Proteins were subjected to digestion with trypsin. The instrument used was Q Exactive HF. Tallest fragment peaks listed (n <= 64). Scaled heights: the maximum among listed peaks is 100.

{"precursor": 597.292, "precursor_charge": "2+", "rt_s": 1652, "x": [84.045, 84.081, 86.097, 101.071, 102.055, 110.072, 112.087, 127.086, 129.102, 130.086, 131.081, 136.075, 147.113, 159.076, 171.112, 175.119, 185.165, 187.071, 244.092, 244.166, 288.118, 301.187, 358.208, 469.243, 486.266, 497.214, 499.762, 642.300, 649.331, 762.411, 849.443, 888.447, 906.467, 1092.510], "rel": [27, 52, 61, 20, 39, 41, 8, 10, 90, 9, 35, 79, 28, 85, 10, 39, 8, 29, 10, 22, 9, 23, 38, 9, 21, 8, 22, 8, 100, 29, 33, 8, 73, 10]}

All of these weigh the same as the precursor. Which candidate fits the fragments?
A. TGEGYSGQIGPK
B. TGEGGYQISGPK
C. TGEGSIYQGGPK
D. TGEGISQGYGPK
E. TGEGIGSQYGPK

The peptide is TGEGSIYQGGPK (C). Ion matches (b and y): 7 for A, 7 for B, 11 for C, 8 for D and 7 for E.

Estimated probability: 99%
Fragment assignments:
| m/z | ion |
|---|---|
| 147.113 | y1 |
| 244.166 | y2 |
| 301.187 | y3 |
| 358.208 | y4 |
| 486.266 | y5 |
| 649.331 | y6 |
| 762.411 | y7 |
| 849.443 | y8 |
| 906.467 | y9 |
| 159.076 | b2 |
| 288.118 | b3 |
| 129.102 | y1-H2O |
| 130.086 | y1-NH3 |
| 469.243 | y5-NH3 |
| 888.447 | y9-H2O |
| 131.081 | a2 |
| 187.071 | int. GE |
| 244.092 | int. GEG |
| 84.045 | Imm-E-H2O |
| 84.081 | Imm-K-NH3 |
| 86.097 | Imm-L/I |
| 101.071 | Imm-Q |
| 102.055 | Imm-E |
| 136.075 | Imm-Y |